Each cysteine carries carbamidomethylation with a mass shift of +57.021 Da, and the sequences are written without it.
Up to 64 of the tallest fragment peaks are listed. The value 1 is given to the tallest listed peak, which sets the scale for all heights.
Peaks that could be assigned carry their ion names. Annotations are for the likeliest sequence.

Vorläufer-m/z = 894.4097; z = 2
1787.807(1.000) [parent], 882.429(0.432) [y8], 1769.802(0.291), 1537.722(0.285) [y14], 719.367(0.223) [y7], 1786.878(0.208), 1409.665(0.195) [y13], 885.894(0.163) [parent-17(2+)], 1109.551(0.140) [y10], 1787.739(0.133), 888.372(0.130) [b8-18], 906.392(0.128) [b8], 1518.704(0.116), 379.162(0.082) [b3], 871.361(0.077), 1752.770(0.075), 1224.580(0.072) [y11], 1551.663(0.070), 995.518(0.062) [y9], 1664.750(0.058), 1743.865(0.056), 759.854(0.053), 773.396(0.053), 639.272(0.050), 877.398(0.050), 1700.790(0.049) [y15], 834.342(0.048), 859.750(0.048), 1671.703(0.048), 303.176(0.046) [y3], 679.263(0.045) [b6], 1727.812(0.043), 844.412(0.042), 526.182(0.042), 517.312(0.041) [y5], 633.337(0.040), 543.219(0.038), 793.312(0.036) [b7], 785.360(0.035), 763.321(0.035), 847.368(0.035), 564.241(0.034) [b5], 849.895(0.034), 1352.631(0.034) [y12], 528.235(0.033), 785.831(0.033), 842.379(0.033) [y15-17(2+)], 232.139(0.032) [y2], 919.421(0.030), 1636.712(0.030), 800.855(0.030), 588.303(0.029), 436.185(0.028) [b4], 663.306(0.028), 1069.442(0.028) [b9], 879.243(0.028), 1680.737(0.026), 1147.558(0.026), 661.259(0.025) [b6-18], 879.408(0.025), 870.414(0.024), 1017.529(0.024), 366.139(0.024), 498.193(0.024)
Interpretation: SYQGQDNIYSDLTAGR
Probability: 99%
Monoisotopic mass: 1786.8122 Da | Protein: Histidine-binding periplasmic protein (hisJ, P0AEU2) | Residues: 161-176 | Measured neutral mass: 1786.805 Da

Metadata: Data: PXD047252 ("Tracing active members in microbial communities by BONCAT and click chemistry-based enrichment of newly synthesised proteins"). The study's record names Saccharomyces cerevisiae and Escherichia coli str. K-12 substr. W3110. Sample details: extract: newly synthesised protein eluate (amino acid-blocked streptavidin beads). Peptides were generated by digestion with trypsin. MS/MS acquired on Bruker Daltonics timsTOF series.